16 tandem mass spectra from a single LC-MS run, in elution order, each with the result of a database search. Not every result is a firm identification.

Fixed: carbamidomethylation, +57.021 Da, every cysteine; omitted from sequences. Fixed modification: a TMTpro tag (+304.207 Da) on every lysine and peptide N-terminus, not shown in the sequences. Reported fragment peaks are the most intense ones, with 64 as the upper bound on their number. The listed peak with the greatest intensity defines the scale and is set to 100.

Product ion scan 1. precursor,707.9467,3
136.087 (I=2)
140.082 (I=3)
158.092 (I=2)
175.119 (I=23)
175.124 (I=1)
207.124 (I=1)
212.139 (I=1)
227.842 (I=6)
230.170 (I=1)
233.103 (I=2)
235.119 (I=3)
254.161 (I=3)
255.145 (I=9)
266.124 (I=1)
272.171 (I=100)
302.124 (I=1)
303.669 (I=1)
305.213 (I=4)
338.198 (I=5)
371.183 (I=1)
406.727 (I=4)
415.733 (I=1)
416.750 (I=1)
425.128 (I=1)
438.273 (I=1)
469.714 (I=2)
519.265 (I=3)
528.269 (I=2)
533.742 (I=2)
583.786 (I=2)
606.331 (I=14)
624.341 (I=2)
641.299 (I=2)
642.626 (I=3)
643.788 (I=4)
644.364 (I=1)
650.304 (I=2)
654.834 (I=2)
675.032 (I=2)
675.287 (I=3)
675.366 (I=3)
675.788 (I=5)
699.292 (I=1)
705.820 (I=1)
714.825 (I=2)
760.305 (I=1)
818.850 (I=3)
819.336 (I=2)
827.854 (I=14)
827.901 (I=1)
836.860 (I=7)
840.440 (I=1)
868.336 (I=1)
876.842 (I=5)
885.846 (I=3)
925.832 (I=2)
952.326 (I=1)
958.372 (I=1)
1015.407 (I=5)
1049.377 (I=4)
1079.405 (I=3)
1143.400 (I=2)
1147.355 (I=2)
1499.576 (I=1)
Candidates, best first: unknown

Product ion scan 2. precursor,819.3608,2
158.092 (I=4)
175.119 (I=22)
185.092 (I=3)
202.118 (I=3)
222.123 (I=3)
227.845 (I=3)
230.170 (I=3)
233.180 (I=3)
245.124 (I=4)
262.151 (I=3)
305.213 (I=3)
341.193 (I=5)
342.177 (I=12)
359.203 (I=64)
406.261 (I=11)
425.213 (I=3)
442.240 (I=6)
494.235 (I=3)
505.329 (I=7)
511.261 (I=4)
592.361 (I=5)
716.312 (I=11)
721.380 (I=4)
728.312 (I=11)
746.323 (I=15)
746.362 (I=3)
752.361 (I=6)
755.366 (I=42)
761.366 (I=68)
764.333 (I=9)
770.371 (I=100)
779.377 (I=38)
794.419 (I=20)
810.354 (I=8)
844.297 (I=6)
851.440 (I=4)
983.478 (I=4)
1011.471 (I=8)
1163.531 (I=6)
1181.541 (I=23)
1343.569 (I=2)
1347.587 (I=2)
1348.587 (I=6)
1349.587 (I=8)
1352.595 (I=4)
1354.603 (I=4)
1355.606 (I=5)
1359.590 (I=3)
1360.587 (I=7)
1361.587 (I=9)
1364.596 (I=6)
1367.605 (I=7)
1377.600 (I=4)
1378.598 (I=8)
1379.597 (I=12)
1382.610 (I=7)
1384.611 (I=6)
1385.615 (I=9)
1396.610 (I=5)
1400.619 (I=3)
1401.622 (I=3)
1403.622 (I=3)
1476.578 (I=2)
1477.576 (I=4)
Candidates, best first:
* TVSSDGCST[Phospho]PSR, highly likely
Mass error: -1.1 ppm; Source protein: TP53-binding protein 1 (TP53BP1, Q12888); Protein positions: 313-324; Stretches of unproven order: S4-D5, S8-T9
Fragment annotation:
  158.092 y1-NH3
  175.119 y1
  185.092 internal PS
  245.124 y2-NH3
  262.151 y2
  305.213 whole tag
  341.193 y3-H2O
  342.177 y3-NH3
  359.203 y3
  406.261 b1
  442.240 y4-H3PO4
  505.329 b2
  592.361 b3
  746.323 y7-H3PO4
  770.371 precursor-H3PO4²⁺
  794.419 b5
  810.354 precursor-H2O²⁺
  844.297 y7
  851.440 b6
  983.478 a7
  1011.471 b7
  1181.541 b9-H3PO4

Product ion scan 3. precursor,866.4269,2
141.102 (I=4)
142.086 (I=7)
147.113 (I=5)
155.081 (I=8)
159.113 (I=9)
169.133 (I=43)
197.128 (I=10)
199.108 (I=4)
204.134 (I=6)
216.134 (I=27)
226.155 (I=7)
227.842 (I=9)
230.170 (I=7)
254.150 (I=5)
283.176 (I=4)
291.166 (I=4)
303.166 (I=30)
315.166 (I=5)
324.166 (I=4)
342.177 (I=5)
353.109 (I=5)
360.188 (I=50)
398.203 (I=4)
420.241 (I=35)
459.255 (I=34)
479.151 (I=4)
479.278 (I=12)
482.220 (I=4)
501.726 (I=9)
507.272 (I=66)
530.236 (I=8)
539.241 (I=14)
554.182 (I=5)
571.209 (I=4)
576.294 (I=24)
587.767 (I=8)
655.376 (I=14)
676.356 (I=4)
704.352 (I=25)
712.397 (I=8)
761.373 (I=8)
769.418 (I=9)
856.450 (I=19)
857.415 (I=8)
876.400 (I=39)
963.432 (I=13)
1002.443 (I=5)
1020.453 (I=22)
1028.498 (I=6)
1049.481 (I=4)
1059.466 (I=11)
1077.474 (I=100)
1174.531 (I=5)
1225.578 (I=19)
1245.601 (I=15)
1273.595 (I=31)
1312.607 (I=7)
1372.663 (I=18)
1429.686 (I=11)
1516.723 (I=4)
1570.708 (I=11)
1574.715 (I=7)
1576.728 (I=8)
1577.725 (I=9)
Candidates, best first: unidentified

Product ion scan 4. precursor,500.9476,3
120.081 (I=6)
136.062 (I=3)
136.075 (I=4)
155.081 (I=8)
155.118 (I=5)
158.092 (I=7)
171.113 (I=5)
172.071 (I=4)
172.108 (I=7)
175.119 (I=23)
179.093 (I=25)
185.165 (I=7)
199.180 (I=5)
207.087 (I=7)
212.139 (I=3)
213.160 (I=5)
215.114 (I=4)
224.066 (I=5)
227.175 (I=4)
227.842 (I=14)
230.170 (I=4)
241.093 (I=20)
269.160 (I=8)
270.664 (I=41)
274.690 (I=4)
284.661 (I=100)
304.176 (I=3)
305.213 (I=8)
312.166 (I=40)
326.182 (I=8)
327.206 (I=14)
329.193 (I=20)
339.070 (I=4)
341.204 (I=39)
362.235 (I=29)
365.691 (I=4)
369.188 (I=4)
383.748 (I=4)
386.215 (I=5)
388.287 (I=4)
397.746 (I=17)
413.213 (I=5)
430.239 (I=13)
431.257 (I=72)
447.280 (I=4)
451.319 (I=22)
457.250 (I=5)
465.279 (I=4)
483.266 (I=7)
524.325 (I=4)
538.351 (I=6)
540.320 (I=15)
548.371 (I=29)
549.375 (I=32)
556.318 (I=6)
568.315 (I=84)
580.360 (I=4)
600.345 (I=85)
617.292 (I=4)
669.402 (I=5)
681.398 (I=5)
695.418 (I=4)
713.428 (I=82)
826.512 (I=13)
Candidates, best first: not identified

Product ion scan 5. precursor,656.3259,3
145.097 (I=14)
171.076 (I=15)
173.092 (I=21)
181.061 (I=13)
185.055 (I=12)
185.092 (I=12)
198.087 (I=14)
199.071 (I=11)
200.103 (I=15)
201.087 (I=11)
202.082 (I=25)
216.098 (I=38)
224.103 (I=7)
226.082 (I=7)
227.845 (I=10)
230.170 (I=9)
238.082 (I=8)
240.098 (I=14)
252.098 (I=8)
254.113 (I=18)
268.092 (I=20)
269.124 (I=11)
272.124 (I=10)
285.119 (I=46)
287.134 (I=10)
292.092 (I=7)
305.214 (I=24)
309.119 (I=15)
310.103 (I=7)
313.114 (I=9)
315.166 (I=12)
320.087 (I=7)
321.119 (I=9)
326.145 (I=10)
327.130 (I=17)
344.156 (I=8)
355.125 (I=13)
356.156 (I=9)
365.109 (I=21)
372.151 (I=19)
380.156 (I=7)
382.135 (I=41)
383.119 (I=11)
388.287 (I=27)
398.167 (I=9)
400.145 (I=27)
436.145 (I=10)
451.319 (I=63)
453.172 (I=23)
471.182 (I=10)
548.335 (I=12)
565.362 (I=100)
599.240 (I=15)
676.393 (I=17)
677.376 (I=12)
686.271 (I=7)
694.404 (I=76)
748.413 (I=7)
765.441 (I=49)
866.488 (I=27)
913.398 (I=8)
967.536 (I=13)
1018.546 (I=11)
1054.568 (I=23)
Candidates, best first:
* FY[Phospho]AM[Oxidation]FAAAENK, highly likely
Mass error: +0.1 ppm; Source protein: ATP-binding cassette sub-family C member 5 (ABCC5, O15440); Protein positions: 1422-1432; Stretches of unproven order: F1-A7
Fragment annotation:
  254.113 internal AAE-H2O
  272.124 internal AAE
  305.214 whole tag
  451.319 y1
  548.335 y2-NH3
  565.362 y2
  676.393 y3-H2O
  677.376 y3-NH3
  694.404 y3
  748.413 y4-NH3
  765.441 y4

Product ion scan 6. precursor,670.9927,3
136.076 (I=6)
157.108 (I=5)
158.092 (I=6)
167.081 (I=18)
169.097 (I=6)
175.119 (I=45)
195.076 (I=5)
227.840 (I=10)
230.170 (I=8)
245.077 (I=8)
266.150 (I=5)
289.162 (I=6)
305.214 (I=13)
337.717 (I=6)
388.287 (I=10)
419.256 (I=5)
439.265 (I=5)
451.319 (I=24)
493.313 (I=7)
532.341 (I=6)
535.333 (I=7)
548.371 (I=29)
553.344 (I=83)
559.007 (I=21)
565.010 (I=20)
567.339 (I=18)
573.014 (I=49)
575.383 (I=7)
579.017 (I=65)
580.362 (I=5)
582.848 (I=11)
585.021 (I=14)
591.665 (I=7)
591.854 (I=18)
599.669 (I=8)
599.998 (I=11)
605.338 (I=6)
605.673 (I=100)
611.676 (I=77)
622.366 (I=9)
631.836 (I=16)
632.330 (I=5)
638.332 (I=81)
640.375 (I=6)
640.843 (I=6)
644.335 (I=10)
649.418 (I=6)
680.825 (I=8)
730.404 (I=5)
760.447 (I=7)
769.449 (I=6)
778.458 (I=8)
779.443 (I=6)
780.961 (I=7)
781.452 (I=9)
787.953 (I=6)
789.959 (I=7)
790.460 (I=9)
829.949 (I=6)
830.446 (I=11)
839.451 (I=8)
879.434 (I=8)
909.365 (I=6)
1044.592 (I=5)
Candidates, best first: unassigned

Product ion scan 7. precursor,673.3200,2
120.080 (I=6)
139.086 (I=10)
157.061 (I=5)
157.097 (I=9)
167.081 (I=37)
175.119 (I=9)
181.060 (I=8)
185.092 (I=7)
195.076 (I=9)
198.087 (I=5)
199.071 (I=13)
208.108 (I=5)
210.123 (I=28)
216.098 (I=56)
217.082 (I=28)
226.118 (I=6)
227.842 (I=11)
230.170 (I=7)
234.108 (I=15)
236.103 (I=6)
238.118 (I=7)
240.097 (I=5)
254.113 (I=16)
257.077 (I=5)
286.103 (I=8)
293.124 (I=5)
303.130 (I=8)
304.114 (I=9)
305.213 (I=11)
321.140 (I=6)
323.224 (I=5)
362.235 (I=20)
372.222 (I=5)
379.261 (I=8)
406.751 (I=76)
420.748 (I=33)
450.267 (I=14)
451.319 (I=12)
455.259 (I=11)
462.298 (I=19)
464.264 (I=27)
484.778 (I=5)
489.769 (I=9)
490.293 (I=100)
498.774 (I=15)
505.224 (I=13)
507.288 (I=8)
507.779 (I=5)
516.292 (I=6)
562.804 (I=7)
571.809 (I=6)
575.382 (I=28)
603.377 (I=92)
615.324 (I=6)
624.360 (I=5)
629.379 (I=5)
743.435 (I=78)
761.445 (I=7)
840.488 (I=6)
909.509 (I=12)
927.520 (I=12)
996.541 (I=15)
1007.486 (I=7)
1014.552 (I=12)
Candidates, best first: none found

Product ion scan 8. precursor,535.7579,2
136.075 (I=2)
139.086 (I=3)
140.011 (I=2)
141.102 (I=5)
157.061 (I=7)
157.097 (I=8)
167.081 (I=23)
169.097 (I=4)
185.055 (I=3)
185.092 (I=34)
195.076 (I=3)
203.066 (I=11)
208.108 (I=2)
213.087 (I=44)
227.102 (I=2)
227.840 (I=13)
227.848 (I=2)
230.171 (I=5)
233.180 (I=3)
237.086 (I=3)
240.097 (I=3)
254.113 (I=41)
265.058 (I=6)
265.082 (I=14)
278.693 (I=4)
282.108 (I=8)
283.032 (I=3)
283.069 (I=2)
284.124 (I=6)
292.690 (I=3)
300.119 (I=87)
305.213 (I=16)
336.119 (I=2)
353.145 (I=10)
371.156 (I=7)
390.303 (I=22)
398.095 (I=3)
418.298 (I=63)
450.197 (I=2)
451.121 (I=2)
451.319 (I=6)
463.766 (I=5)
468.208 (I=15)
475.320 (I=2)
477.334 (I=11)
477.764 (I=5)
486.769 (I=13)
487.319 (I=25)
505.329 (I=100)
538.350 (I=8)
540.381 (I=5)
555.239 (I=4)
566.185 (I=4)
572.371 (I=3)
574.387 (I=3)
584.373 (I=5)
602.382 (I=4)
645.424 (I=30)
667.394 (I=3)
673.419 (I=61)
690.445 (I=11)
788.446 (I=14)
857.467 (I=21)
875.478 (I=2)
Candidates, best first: unassigned

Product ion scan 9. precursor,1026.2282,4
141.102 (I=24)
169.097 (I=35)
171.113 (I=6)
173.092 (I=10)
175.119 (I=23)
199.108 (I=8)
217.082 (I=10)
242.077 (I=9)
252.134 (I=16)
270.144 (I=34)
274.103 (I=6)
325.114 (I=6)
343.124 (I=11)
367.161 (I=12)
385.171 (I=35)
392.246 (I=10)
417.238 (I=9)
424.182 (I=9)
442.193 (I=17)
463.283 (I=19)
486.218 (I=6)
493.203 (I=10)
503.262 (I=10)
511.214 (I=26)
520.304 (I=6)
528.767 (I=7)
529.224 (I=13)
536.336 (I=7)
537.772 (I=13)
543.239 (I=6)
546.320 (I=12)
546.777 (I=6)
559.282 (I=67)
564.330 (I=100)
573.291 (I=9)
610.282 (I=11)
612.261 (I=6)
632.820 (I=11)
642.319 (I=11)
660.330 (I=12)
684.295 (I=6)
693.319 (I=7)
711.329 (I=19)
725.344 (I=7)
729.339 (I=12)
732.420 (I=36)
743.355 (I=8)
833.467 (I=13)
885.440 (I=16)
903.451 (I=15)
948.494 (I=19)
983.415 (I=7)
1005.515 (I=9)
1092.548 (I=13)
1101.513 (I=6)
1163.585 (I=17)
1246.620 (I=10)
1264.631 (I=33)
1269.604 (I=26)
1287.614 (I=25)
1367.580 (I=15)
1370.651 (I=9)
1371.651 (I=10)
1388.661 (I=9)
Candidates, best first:
* SATPATDGSATPATDGSVTPATDGSITPATDGS[Phospho]VTPATDR, about even
* SATPATDGSATPATDGSVTPATDGSITPATDGSVT[Phospho]PATDR, less likely
* SATPATDGSATPATDGSVTPATDGSITPAT[Phospho]DGSVTPATDR, less likely
Source protein: CaM kinase-like vesicle-associated protein (CAMKV, Q8NCB2); Protein positions: 385-424
Fragment annotation (first sequence):
  141.102 internal PA-CO
  169.097 internal PA
  171.113 internal TP-CO
  173.092 internal AT
  175.119 y1
  199.108 internal TP
  217.082 internal TD
  252.134 internal ATP-H2O
  270.144 internal ATP
  274.103 internal TDG
  385.171 internal PATD
  392.246 b1
  442.193 internal PATDG
  463.283 b2
  529.224 internal PATDGS
  536.336 a3
  546.320 b3-H2O
  559.282 y5
  564.330 b3
  642.319 y6-H2O
  660.330 y6
  684.295 y13²⁺
  732.420 b5
  833.467 b6
  885.440 y9-H3PO4
  948.494 b7
  983.415 y9
  1005.515 b8
  1092.548 b9
  1101.513 y11-H3PO4
  1163.585 b10
  1246.620 b11-H2O
  1264.631 b11
  1269.604 y13-H3PO4
  1367.580 y13
  1370.651 y14-H3PO4
  1371.651 y14-H3PO4 M+1

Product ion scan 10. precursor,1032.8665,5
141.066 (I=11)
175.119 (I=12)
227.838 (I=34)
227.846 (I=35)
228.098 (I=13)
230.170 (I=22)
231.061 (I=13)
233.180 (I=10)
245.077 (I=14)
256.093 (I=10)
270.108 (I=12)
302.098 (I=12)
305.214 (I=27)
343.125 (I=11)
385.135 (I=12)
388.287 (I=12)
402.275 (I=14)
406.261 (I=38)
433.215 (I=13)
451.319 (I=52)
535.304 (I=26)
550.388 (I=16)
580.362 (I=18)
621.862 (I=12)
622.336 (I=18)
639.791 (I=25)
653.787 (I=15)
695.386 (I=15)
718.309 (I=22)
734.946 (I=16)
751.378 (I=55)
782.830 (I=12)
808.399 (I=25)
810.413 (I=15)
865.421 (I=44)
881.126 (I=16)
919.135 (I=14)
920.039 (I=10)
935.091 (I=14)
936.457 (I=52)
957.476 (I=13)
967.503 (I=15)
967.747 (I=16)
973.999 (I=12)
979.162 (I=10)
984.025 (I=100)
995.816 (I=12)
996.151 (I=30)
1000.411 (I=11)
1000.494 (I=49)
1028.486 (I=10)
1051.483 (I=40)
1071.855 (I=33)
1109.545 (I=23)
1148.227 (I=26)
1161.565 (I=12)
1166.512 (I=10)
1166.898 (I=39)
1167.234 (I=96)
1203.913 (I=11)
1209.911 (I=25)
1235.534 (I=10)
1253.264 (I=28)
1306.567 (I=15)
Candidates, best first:
* M[Oxidation]ES[Phospho]EGGAEDSAEEGDPLDDDVNEDQGDDQLELIKDDEK, about even
* M[Oxidation]ESEGGAEDS[Phospho]AEEGDPLDDDVNEDQGDDQLELIKDDEK, less likely
Fragment annotation (first sequence):
  305.214 whole tag
  451.319 y1
  580.362 y2
  621.862 y5²⁺
  695.386 y3
  734.946 y7²⁺
  810.413 y4
  920.039 y10²⁺

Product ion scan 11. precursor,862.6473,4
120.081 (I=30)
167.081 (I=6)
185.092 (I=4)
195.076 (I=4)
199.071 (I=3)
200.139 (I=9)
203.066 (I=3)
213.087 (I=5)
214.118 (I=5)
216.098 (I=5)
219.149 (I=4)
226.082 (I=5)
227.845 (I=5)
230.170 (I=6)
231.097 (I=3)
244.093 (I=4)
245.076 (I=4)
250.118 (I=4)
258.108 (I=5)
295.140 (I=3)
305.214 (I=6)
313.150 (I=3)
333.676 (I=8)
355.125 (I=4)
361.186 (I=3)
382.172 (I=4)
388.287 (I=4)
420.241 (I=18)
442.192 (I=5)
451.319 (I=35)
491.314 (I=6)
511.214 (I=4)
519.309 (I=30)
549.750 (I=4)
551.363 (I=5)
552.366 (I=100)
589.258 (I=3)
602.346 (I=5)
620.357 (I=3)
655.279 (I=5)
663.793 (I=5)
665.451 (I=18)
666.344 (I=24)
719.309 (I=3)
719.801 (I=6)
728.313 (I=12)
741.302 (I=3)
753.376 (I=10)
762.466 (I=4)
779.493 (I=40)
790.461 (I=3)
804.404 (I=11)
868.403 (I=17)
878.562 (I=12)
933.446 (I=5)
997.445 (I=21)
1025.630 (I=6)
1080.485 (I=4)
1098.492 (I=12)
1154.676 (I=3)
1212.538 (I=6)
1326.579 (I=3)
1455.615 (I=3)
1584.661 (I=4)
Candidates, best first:
* DVM[Oxidation]SDETNNEETES[Phospho]PSQEFVNITK, more likely than not
* DVM[Oxidation]SDETNNEETESPS[Phospho]QEFVNITK, less likely
* DVM[Oxidation]SDETNNEET[Phospho]ESPSQEFVNITK, less likely
Source protein: Microtubule-associated protein 1B (MAP1B, P46821); Protein positions: 1141-1164
Fragment annotation (first sequence):
  120.081 imm F
  167.081 internal PS-H2O
  185.092 internal PS
  203.066 internal SD
  213.087 internal ET-H2O
  214.118 internal VN
  216.098 internal TN
  226.082 internal NE-H2O
  231.097 internal ET
  244.093 internal NE
  245.076 internal DE
  258.108 internal QE
  295.140 internal PSQ-H2O
  305.214 whole tag
  313.150 internal PSQ
  361.186 internal FVN
  420.241 b1
  442.192 internal PSQE
  451.319 y1
  491.314 a2
  519.309 b2
  552.366 y2
  589.258 internal PSQEF
  602.346 b3-CH4SO
  665.451 y3
  666.344 b3
  753.376 b4
  762.466 y4-NH3
  779.493 y4
  804.404 b5-CH4SO
  868.403 b5
  878.562 y5
  933.446 b6-CH4SO
  997.445 b6
  1025.630 y6
  1080.485 b7-H2O
  1098.492 b7
  1154.676 y7
  1212.538 b8
  1326.579 b9
  1455.615 b10
  1584.661 b11

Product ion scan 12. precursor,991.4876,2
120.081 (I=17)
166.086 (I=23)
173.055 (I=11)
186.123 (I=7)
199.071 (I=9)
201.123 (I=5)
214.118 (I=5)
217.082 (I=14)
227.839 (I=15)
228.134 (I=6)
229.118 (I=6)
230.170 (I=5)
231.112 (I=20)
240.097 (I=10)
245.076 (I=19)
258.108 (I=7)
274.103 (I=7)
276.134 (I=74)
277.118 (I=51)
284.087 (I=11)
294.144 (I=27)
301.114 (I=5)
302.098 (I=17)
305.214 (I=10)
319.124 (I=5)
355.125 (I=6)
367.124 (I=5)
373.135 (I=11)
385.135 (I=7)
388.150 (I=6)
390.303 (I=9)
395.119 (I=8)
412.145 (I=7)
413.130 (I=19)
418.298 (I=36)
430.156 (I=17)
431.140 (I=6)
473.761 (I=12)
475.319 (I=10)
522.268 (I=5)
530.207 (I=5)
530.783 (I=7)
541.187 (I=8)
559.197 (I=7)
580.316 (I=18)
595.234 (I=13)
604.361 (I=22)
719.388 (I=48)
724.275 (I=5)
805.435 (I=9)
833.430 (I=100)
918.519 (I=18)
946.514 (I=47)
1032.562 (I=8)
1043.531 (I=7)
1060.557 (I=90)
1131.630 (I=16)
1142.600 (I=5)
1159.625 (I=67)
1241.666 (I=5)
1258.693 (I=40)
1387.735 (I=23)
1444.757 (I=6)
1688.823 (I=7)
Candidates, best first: no reliable match

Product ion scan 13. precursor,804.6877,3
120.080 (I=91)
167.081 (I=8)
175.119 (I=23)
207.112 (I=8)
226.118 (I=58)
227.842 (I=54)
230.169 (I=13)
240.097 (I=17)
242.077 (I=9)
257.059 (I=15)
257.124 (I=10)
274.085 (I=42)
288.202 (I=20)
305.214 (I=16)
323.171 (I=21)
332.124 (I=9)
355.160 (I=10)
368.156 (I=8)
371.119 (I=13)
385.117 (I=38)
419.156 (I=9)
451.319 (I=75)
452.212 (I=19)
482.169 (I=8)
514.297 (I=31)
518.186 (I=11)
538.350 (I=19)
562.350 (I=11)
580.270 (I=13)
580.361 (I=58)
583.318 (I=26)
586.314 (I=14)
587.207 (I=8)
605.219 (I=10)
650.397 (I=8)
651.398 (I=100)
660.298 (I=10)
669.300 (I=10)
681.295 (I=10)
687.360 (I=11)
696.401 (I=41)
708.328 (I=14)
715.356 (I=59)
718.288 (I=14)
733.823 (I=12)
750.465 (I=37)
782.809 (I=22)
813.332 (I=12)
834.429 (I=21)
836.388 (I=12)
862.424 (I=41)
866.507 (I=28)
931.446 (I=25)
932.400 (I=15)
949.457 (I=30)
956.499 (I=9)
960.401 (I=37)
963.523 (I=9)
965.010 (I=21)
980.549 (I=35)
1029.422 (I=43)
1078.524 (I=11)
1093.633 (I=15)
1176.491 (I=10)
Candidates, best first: unknown

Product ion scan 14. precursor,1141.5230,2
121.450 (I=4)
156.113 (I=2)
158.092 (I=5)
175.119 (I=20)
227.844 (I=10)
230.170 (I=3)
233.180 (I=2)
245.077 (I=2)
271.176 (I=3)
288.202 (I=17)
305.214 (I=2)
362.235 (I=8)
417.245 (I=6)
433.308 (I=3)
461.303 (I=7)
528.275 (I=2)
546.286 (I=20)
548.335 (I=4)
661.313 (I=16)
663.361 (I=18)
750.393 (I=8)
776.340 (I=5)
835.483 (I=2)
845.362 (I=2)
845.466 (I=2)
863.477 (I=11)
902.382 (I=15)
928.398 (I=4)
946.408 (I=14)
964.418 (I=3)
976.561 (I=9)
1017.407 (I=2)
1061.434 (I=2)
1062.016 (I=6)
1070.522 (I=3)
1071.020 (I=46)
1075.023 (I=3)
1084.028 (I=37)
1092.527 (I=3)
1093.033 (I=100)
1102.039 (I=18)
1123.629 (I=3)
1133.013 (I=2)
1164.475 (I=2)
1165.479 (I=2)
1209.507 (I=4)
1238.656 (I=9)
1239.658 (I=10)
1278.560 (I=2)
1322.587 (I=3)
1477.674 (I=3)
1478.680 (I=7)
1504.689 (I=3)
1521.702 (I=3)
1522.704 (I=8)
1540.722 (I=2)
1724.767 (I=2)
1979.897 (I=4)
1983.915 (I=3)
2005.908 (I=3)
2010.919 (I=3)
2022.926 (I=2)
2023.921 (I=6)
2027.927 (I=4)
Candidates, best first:
* GVSDSLLFDTS[Phospho]DDEELR, highly likely
* GVSDSLLFDT[Phospho]SDDEELR, less likely
Mass error: -0.4 ppm; Source protein: Fasciculation and elongation protein zeta-2 (FEZ2, Q9UHY8); Protein positions: 125-141; Stretches of unproven order: T10-S11
Fragment annotation (first sequence):
  158.092 y1-NH3
  175.119 y1
  245.077 internal DE
  271.176 y2-NH3
  288.202 y2
  305.214 whole tag
  362.235 b1
  417.245 y3
  433.308 a2
  461.303 b2
  528.275 y4-H2O
  546.286 y4
  548.335 b3
  661.313 y5
  663.361 b4
  750.393 b5
  776.340 y6
  835.483 a6
  845.362 y7-H3PO4
  845.466 b6-H2O
  863.477 b6
  946.408 y8-H3PO4
  976.561 b7
  1061.434 y9-H3PO4
  1092.527 precursor-H3PO4²⁺
  1123.629 b8
  1133.013 precursor-NH3²⁺
  1238.656 b9
  1239.658 b9 M+1
  1521.702 y13-H3PO4

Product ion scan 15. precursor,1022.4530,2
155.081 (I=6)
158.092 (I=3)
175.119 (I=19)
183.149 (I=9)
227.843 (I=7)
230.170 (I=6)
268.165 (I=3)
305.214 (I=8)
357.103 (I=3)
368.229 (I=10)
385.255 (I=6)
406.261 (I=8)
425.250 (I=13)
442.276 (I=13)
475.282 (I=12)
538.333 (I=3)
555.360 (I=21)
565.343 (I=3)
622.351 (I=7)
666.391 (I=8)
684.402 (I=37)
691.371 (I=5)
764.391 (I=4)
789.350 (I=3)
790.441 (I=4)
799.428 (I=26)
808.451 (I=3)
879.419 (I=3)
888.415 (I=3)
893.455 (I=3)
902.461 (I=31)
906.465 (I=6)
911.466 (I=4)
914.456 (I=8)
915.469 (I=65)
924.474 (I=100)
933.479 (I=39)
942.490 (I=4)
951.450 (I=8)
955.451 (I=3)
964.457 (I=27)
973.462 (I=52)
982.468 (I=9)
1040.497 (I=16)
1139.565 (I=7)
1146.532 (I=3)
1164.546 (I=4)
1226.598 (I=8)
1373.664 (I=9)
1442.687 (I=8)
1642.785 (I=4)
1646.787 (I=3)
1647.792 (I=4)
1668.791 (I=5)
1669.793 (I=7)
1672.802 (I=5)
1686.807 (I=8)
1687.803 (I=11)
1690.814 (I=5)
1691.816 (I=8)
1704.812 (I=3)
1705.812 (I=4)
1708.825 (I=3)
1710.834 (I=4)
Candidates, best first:
* TS[Phospho]FSVGS[Phospho]DDELGPIR, almost certain
Mass error: -0.5 ppm; Source protein: Rho GTPase-activating protein 35 (ARHGAP35, Q9NRY4); Protein positions: 1173-1187; Stretches of unproven order: S2-S7, P13-I14
Fragment annotation:
  158.092 y1-NH3
  175.119 y1
  268.165 internal LGP
  305.214 whole tag
  368.229 y3-NH3
  385.255 y3
  406.261 b1
  425.250 y4-NH3
  442.276 y4
  475.282 b2-H3PO4
  538.333 y5-NH3
  555.360 y5
  622.351 b3-H3PO4
  666.391 y6-H2O
  684.402 y6
  789.350 b4-H2O
  799.428 y7
  808.451 b5-H3PO4
  888.415 b5-H2O
  914.456 y8
  973.462 precursor-H3PO4²⁺
  1040.497 y10-H3PO4
  1139.565 y11-H3PO4
  1226.598 y12-H3PO4
  1373.664 y13-H3PO4

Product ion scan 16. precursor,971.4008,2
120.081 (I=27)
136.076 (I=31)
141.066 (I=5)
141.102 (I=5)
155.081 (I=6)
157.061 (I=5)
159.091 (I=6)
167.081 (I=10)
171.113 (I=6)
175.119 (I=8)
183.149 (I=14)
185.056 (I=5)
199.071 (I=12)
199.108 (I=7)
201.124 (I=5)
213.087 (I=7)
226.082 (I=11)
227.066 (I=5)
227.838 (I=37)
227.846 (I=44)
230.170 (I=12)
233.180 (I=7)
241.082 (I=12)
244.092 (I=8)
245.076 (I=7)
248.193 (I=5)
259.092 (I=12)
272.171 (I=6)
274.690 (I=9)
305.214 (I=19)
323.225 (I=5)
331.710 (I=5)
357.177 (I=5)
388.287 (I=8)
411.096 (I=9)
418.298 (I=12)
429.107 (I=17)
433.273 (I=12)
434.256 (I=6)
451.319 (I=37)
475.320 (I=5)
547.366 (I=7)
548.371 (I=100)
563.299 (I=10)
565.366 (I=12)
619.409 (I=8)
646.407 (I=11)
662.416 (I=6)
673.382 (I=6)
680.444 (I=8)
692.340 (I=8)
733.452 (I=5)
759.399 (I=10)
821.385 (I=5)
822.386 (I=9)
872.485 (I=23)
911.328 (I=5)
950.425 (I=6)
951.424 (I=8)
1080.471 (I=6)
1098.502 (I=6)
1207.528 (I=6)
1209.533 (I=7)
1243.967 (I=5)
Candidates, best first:
* EEEEEEGEEDEER, about even
Fragment annotation:
  175.119 y1
  305.214 whole tag
  434.256 b1
  563.299 b2
  692.340 b3
  821.385 b4
  950.425 b5

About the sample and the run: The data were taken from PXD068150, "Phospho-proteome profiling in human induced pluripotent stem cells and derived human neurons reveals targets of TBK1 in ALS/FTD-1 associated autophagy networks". Species: Homo sapiens. The sample: method: TMTpro 18-plex, Orbitrap HCD MS2. Proteins were digested with trypsin. Fragmentation mode: HCD.